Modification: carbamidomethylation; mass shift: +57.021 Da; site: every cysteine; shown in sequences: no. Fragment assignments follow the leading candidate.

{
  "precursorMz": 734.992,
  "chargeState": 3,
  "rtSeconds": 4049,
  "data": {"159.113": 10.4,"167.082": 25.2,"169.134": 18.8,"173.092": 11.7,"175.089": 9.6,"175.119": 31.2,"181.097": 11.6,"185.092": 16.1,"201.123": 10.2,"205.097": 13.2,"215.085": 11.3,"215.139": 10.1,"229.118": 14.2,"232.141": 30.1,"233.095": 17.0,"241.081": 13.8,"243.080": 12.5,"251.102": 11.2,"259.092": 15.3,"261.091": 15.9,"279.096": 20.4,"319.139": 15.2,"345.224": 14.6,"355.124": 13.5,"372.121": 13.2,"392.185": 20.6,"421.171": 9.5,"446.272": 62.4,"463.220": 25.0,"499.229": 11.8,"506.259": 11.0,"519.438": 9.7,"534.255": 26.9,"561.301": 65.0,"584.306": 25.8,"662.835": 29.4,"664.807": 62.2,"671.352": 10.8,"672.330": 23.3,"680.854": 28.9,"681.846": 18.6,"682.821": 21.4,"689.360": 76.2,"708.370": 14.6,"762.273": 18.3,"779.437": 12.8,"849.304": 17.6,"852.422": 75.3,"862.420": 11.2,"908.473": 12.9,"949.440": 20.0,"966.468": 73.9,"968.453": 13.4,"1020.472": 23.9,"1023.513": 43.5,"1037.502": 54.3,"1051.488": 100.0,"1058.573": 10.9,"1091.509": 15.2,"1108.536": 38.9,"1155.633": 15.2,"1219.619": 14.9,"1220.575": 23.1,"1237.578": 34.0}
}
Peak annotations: 175.119: y1, 201.123: int VE-CO, 215.139: int TI, 229.118: int VE, 232.141: y2, 233.095: a2, 241.081: int EE-H2O, 243.080: b2-H2O, 259.092: int EE, 261.091: b2, 345.224: y3, 372.121: b3-H2O, 446.272: y4, 463.220: int FSVE, 561.301: y5, 671.352: y6-H2O, 672.330: y6-NH3, 689.360: y6, 762.273: b6-H2O, 849.304: b7-H2O, 852.422: y7, 949.440: y8-NH3, 966.468: y8, 1020.472: y9-NH3, 1037.502: y9, 1091.509: y10-NH3, 1108.536: y10, 1237.578: y11
Candidate peptides:
  EMEENFSVEAANYQDTIGR, probability 99%
Modified residues: none | Chemical formula: C92H139N25O36S | Monoisotopic mass: 2201.9535 Da | Bond coverage: 12 of 18 | Measured neutral mass: 2201.954 Da

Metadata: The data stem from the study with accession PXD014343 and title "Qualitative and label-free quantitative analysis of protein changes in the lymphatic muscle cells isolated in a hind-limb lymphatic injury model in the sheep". The specimen is from Ovis aries. In a sheep model of lymphatic injury, one of two parallel hind-limb lymphatic collecting vessels was ligated while the contralateral limb served as internal control. Lymphatic muscle cells were grown out from remodeled and control vessels, pooled by leg of origin across three sheep, and compared by label-free bottom-up proteomics to assess mitochondrial dysfunction and oxidative stress. Enzyme used for proteolysis: trypsin. Instrument used: Q Exactive.